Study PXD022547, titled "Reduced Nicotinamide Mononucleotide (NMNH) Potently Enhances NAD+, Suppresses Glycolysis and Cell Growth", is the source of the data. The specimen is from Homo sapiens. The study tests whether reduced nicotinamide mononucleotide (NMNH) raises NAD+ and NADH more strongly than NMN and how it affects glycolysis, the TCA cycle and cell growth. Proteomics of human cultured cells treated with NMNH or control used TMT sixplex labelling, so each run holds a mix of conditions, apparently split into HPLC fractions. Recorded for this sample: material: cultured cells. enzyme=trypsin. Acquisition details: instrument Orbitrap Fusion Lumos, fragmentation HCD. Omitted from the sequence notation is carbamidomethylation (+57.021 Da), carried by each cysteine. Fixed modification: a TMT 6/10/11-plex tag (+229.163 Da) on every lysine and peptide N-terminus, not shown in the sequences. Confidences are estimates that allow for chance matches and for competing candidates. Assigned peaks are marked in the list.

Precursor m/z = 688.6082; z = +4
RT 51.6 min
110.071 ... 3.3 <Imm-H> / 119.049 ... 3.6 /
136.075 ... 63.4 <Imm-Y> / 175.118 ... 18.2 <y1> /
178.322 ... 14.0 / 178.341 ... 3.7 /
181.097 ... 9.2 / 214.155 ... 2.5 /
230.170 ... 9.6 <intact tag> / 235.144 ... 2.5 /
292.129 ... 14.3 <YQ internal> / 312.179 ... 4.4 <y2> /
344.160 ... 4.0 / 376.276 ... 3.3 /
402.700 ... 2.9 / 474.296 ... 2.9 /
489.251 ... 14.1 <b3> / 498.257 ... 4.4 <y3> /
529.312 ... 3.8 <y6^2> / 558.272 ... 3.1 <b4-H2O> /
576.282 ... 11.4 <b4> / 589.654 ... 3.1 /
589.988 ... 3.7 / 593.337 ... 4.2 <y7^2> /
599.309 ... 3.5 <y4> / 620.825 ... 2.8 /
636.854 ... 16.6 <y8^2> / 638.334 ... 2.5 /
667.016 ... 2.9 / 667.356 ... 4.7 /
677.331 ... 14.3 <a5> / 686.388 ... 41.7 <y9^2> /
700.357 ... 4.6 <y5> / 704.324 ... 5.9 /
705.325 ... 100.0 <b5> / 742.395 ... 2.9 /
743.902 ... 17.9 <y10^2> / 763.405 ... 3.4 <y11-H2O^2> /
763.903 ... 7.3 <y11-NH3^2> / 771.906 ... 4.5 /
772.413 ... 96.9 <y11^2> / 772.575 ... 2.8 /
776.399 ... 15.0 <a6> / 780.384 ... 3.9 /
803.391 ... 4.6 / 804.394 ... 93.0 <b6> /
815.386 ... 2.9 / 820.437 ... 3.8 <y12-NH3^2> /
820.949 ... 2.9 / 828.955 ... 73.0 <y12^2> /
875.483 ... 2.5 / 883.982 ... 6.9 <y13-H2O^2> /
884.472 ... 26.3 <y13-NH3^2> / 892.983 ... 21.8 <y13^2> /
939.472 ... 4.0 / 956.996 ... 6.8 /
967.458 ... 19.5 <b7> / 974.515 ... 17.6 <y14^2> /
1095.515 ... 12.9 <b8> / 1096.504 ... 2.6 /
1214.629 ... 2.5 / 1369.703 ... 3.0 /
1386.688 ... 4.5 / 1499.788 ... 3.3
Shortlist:
  SGDSEVYQLGDVSQKTTWHR 99%
Modifications: only the fixed ones
Theoretical neutral mass: 2750.4030 Da
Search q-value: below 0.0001
Source protein: Single-stranded DNA-binding protein, mitochondrial (SSBP1, Q04837)
Taxon: Homo sapiens
Observed mass: 2750.404 Da
Stretches of unproven order: S1-D3